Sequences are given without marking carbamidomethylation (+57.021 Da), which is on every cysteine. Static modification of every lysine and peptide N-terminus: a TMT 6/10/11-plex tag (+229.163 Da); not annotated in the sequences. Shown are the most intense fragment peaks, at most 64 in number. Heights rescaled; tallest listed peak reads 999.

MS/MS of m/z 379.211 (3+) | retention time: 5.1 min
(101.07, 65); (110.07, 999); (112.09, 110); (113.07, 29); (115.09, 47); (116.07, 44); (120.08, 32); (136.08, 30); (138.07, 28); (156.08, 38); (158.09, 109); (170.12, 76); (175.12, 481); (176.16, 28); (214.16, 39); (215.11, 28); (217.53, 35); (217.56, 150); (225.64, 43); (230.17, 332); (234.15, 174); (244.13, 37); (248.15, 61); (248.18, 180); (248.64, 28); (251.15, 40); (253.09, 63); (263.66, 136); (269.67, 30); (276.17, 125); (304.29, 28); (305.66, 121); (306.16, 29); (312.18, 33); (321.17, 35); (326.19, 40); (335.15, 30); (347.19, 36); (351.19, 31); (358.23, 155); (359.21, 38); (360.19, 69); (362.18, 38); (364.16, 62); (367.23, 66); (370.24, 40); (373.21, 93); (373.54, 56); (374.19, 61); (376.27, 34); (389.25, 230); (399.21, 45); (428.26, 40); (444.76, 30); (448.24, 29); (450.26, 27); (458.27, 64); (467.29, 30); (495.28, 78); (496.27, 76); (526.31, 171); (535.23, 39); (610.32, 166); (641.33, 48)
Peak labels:
175.12 → y1
276.17 → y2
389.25 → y3
526.31 → y4
263.66 → y4++
641.33 → y5
321.17 → y5++
358.23 → b1
248.15 → b2++
610.32 → b3
305.66 → b3++
374.19 → b4++
158.09 → y1-NH3
467.29 → a2
373.21 → precursor-H2O+++
373.54 → precursor-NH3+++
251.15 → internal HL
253.09 → internal HD
101.07 → imm(Q)
110.07 → imm(H)
112.09 → imm(R-NH3)
230.17 → tag ion
Likeliest peptide: QHDHLTR
Est. probability: 0.99
PTMs: only the fixed ones; Monoisotopic mass: 1134.6097 Da; Explained intensity: 64%; Cleavages seen: 6 of 6; Protein: Histone deacetylase (Hdac5, A0A8I6G4R8); Residues: 102-108

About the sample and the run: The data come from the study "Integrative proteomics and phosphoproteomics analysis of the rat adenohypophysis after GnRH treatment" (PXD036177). Sample source (organism): Rattus norvegicus. Conditions of this sample: material: adenohypophysis; multiplexed conditions: negative control and GnRH (gonadorelin) treated. Protease used: trypsin. Acquired on Q Exactive HF with HCD.